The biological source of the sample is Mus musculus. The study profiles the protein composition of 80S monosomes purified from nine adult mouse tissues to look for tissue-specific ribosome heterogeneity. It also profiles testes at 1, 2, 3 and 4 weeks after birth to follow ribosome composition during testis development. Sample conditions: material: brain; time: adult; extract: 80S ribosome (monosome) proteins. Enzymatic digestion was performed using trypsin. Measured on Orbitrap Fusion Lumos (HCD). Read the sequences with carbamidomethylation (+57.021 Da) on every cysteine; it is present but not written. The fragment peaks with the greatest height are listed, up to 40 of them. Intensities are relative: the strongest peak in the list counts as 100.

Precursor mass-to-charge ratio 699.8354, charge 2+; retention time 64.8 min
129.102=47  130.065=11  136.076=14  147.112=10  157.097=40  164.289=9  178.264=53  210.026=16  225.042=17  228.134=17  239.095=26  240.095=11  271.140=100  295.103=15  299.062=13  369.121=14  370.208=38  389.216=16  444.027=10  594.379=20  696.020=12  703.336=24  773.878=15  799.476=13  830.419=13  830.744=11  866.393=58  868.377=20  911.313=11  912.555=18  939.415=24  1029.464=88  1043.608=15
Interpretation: (+43.01)-INVYYNEAAGNK, probability 90%
Calculated mass: 1397.6575 Da
Mass error: -0.9 ppm
Share of listed intensity explained: 56%
Bonds covered: 8 of 11
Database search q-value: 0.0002
Protein: Tubulin beta-2A chain (Tubb2a, Q7TMM9)
Position in protein: 47-58
Organism: Mus musculus
Precursor neutral mass: 1397.656 Da
Stretches of unproven order: N6-E7, A9-N11
Explained peaks:
129.102=47(a1)  130.065=11(none)  136.076=14(imm(Y))  147.112=10(y1)  157.097=40(b1)  164.289=9(none)  178.264=53(none)  210.026=16(none)  225.042=17(none)  228.134=17(none)  239.095=26(none)  240.095=11(none)  271.140=100(b2)  295.103=15(none)  299.062=13(none)  369.121=14(none)  370.208=38(b3)  389.216=16(y4)  444.027=10(none)  594.379=20(none)  696.020=12(none)  703.336=24(y7)  773.878=15(none)  799.476=13(none)  830.419=13(none)  830.744=11(none)  866.393=58(y8)  868.377=20(none)  911.313=11(none)  912.555=18(none)  939.415=24(b7)  1029.464=88(y9)  1043.608=15(none)